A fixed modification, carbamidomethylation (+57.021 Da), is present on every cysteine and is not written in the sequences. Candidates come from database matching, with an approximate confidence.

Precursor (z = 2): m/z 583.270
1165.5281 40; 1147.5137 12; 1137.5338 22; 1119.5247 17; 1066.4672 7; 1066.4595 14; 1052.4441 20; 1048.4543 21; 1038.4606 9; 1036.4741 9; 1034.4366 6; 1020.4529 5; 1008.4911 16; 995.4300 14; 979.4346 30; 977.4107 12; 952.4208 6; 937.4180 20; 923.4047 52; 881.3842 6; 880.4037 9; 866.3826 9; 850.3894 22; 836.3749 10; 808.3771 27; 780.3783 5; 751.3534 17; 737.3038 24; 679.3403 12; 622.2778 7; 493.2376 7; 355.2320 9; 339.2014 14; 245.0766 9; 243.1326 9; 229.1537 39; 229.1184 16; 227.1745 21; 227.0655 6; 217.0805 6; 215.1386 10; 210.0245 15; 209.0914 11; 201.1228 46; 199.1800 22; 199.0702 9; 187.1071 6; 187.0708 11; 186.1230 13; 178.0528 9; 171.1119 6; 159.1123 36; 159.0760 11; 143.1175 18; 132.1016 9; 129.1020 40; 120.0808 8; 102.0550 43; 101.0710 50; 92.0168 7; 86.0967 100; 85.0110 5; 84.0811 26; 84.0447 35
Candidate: LEDSTRETQS 40%
Precursor neutral mass: 1164.525 Da
What each peak is: 808.38 -> y7, 923.40 -> y8, 1052.44 -> y9, 243.13 -> b2, 217.08 -> y2-NH3, 1034.44 -> y9-H2O, 215.14 -> a2, 1165.53 -> precursor, 84.04 -> E-H2O immonium, 86.10 -> L/I immonium, 101.07 -> Q immonium, 102.06 -> E immonium

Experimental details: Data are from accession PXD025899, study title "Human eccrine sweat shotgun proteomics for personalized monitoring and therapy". Organism of origin: Homo sapiens. Sample conditions: material: eccrine sweat; clinical group: healthy. The digest was prepared with trypsin. The data come from Q Exactive Plus. Peaks come from MaxQuant's processed lists, in which most multiply charged fragments are given as 1+.